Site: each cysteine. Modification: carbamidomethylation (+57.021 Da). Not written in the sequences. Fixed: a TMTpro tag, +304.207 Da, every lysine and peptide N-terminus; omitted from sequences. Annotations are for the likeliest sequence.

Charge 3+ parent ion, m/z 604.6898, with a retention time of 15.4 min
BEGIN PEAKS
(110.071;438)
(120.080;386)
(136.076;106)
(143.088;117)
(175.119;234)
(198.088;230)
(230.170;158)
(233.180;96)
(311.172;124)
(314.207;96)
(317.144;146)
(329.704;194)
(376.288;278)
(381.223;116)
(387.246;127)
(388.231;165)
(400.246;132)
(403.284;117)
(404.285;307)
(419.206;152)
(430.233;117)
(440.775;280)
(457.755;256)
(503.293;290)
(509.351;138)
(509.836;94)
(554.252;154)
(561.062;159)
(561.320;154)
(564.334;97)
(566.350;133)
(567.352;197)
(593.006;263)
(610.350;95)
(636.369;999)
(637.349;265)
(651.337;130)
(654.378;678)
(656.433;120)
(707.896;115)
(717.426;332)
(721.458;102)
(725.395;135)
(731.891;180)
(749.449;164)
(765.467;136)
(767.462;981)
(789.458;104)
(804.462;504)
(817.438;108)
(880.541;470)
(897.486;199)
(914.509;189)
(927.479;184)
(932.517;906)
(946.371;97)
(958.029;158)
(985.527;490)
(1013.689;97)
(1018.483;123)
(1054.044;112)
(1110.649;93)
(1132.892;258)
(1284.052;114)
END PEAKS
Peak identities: imm(Y) = 136.076, y1 = 175.119, int SLI = 314.207, int TSQ = 317.144, a1 = 376.288, b1 = 404.285, int QSLT = 430.233, y8-H2O++ = 457.755, y4 = 503.293, b2 = 567.352, b3-H2O = 636.369, b3 = 654.378, y6 = 717.426, b4-H2O = 749.449, b4 = 767.462, y7 = 804.462, b5 = 880.541, y8-H2O = 914.509, y8 = 932.517
Proposed peptide: VYSLIQSLTSQIR 99%
PTMs: only the fixed ones | Molecular formula: C75[13C]7H139N19[15N]2O24 | Backbone bonds with an ion: 9 of 12 | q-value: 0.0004 | Order taken from the database: L8-T9, S10-I12

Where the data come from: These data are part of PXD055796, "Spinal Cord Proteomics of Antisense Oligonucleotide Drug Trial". Biological source: Homo sapiens. Recorded for this sample: run type: fraction series; material: spinal cord tissue; extract: high-pH reversed-phase peptide fraction; fraction: 60. Cleaved with trypsin. Acquired on Orbitrap Astral with HCD.